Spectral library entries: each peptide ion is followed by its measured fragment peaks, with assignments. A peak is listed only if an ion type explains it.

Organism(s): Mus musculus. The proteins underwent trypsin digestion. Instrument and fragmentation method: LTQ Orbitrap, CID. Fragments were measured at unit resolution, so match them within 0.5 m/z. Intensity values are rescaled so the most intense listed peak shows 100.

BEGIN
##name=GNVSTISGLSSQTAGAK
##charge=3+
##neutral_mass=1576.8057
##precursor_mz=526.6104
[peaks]
271.3 / 18.5 "b3";
375.4 / 23.9 "y8++";
504.0 / 58.9 "y11++";
572.4 / 20.0 "b6";
575.3 / 33.2 "y6";
576.4 / 10.3 "y6 isotope";
611.1 / 25.1 "y13++";
654.6 / 100.0 "y14++";
662.5 / 27.2 "y7";
704.2 / 45.7 "y15++";
716.7 / 25.7 "b16++ or b8";
749.6 / 28.4 "y8";
829.6 / 9.1 "b9"
END
Probability correct: 99%